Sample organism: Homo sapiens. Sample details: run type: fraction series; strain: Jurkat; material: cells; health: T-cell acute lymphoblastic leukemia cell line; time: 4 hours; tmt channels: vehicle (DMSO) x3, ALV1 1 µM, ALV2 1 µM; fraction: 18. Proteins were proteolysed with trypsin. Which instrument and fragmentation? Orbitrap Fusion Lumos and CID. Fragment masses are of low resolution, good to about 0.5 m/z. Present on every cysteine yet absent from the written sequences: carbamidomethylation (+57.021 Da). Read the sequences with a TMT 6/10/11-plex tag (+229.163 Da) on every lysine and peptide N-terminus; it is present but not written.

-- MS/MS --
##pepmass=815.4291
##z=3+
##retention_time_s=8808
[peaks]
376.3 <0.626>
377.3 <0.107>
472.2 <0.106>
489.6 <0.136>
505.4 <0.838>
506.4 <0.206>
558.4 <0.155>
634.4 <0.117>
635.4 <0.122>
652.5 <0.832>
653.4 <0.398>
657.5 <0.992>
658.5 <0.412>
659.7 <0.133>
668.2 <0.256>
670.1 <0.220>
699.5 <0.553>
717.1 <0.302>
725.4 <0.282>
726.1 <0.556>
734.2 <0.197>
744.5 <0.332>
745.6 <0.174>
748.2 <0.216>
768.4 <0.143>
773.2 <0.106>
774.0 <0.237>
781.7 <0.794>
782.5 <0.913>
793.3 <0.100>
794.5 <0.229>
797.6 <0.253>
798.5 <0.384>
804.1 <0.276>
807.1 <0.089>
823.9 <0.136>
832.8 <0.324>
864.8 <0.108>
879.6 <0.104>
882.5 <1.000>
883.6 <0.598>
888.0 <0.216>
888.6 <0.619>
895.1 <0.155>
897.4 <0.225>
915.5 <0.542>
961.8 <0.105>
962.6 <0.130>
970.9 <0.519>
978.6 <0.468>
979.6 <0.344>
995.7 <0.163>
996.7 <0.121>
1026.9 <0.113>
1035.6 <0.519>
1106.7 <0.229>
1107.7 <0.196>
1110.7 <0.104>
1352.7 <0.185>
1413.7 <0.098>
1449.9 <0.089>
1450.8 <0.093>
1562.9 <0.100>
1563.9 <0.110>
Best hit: TNLVSAYQNNDITEFEK
Estimated confidence: 99%
Runners-up: none
Modified residues: only the fixed ones
Chemical formula: C102[13C]8H172N24[15N]2O36
Theoretical neutral mass: 2443.2637 Da
Mass error: +0.7 ppm
Matched intensity: 62%
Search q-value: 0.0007
Protein match: COP9 signalosome complex subunit 2 (COPS2, P61201)
Location: 312-328
Taxon: Homo sapiens
Specificity: one end was not made by the enzyme
Peak labels: 882.5 y5 | 657.5 b4 | 505.4 y2 | 652.5 y3 | 781.7 y4 or b12^2 | 376.3 y1 | 883.6 y5 isotope | 970.9 b15^2 | 978.6 b7 | 658.5 b4 isotope | 653.4 y3 isotope | 798.5 b6-NH3 | 979.6 b7 isotope | 744.5 b5 | 832.8 b13^2 | 668.2 b10^2 | 797.6 b6-H2O | 1106.7 b8 | 897.4 b14^2 | 670.1 y9^2 | 506.4 y2 isotope | 734.2 y10^2 | 1107.7 b8 isotope | 745.6 b5 isotope | 995.7 y6 | 558.4 b3 | 635.4 y3-NH3 | 996.7 y6 isotope | 634.4 y3-H2O | 1563.9 b12 isotope | 377.3 y1 isotope | 1110.7 y7 | 1562.9 b12 | 1450.8 b11 isotope | 1449.9 b11